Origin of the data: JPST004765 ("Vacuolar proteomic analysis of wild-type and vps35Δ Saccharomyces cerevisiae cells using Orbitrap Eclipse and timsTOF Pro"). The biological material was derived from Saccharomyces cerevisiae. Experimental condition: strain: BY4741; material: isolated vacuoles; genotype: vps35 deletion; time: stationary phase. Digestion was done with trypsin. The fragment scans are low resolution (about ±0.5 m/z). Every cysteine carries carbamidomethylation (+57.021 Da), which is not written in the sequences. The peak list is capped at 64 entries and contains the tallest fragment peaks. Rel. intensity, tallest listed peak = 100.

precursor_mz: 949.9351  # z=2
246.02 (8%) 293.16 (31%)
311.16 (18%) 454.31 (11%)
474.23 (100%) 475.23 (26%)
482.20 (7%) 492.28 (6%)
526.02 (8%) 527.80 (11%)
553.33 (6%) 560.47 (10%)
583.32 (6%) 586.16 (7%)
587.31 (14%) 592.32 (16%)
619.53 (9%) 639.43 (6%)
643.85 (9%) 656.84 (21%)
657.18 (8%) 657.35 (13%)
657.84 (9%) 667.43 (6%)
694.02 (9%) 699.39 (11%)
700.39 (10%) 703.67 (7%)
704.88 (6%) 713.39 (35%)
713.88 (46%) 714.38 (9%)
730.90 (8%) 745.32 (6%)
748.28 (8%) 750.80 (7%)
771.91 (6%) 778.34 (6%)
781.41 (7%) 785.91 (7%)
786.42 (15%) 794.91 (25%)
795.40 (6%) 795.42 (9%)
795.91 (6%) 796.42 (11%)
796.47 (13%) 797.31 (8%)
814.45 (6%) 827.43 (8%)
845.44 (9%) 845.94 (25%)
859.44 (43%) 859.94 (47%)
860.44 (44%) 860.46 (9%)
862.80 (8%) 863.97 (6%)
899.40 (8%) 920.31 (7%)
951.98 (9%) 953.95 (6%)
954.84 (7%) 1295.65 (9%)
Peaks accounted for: 311.16 [y2], 474.23 [y3], 587.31 [y4], 845.44 [y6], 454.31 [b4], 667.43 [b6], 796.47 [b7], 527.80 [b9(2+)], 592.32 [b10(2+)], 656.84 [b11(2+)], 713.39 [b12(2+)], 794.91 [b13(2+)], 859.44 [b14(2+)], 293.16 [y2-18], 827.43 [y6-18], 778.34 [b7-18], 1295.65 [b11-17], 639.43 [a6], 475.23 [y3 iso1], 797.31 [b7 iso1]
Sequence: SRPLNVEEEEEIYEY, 0.99
Mods: none
Theoretical neutral mass: 1897.8582 Da
Mass error: -1.3 ppm
Protein match: Iron transporter FTH1 (FTH1, P38310)
Taxon: Saccharomyces cerevisiae
Peptide ends: one end was not made by the enzyme
Residues the ladder does not order: S1-L4, N5-V6